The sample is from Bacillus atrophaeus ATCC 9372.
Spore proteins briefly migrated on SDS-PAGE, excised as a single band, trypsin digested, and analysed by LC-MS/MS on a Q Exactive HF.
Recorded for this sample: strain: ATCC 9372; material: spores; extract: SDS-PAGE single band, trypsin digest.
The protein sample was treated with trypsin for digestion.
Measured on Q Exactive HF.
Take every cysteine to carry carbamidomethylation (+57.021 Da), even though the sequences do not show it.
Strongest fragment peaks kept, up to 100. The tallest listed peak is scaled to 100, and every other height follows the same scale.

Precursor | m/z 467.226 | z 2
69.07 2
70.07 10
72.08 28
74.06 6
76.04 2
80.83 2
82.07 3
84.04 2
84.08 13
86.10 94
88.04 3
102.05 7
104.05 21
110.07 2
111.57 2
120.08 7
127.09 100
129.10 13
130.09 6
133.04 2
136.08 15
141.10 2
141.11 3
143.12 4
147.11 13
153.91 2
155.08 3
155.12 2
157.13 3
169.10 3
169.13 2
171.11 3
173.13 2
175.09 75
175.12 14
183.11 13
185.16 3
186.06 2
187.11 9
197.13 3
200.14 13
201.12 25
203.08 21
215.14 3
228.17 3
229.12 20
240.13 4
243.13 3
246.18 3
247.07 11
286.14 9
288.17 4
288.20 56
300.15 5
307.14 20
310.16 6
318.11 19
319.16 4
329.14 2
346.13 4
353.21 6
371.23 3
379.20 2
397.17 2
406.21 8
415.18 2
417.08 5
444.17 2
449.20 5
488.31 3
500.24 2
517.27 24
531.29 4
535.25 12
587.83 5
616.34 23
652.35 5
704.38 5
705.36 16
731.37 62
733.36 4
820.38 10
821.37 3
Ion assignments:
175.12: y1 +R
288.20: y2 +L
517.27: y4 +ND
616.34: y5 +V
731.37: y6 +D
203.08: b2 +AM
318.11: b3 +D
500.24: y4-NH3
175.09: a2
247.07: MD internal
329.14: DVN internal
444.17: DVND internal
72.08: imm(V)
86.10: imm(L/I)
88.04: imm(D)
104.05: imm(M)
Top hit: AMDVNDLR, 0.99
Elemental formula: C37H64N12O14S
Theoretical neutral mass: 932.4386 Da
Share of listed intensity explained: 48%
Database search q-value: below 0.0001
From protein: Deacetylase (BATR1942_08405, A0ABN3Z9I4)
Another precursor seems to contribute: LDGIEVCK (2+, m/z 467.24): y1 147.11, b2 229.12, b3 286.14, y2 307.14, y3 406.21, y4 535.25, y6 705.36, y7 820.38